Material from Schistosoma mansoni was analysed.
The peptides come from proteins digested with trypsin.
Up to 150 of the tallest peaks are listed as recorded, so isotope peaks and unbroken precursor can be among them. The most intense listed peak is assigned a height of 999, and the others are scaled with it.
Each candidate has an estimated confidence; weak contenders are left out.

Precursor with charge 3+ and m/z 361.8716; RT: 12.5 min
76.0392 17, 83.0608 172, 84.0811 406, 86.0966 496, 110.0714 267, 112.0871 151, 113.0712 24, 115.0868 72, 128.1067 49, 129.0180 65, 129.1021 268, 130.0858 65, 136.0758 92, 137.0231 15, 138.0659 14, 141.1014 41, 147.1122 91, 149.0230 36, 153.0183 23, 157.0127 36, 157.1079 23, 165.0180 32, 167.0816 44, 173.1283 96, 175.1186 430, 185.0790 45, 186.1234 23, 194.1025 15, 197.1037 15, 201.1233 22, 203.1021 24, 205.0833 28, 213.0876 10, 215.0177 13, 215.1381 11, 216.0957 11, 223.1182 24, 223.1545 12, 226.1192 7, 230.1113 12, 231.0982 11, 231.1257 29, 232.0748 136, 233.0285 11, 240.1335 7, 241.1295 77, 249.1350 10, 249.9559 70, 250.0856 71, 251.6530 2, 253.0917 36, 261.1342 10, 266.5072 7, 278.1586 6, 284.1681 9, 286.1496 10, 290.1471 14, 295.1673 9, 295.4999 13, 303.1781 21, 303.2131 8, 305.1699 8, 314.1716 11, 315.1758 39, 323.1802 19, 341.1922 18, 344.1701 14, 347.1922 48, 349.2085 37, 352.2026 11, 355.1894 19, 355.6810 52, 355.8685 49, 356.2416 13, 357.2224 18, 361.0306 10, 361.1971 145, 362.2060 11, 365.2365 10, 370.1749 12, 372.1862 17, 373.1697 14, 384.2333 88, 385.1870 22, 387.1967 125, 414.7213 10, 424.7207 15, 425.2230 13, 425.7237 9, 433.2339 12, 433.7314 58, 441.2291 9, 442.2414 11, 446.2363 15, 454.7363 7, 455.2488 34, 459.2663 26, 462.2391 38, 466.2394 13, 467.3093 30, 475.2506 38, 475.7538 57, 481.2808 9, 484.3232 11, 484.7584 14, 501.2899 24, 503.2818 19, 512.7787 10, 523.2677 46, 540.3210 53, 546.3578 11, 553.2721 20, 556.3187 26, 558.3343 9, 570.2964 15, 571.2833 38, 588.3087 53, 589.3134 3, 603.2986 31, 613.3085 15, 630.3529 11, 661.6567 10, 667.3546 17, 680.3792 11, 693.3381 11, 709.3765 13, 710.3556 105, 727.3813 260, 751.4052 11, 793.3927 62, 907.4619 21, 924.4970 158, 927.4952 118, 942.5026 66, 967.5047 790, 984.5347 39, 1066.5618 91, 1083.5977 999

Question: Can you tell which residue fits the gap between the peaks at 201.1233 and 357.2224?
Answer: The residue mass of arginine (R) is 156.1011, which matches the gap of 156.0991.

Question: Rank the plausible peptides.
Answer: {"VTRPSRPDR": "near certain, 99%"}

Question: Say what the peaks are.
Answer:
y1	175.1186
y2	290.1471
y3	387.1967
y3^2	194.1025
y6	727.3813
y7^2	442.2414
y7^3	295.1673
y8	984.5347
b2	201.1233
b3	357.2224
b6^2	349.2085
b8^2	455.2488
y1-H2O	157.1079
y3-NH3	370.1749
y5-NH3	613.3085
y6-H2O	709.3765
y6-NH3	710.3556
y6-H2O^2	355.1894
y6-NH3^2	355.6810
y7-H2O^2	433.2339
y7-NH3^2	433.7314
y8-NH3	967.5047
b6-NH3	680.3792
b8-H2O^2	446.2363
a2	173.1283
prec-H2O^3	355.8685
prec	1083.5977
int RPS-H2O	323.1802
int RPS	341.1922
int PSRPD	553.2721
imm. R-NH3	112.0871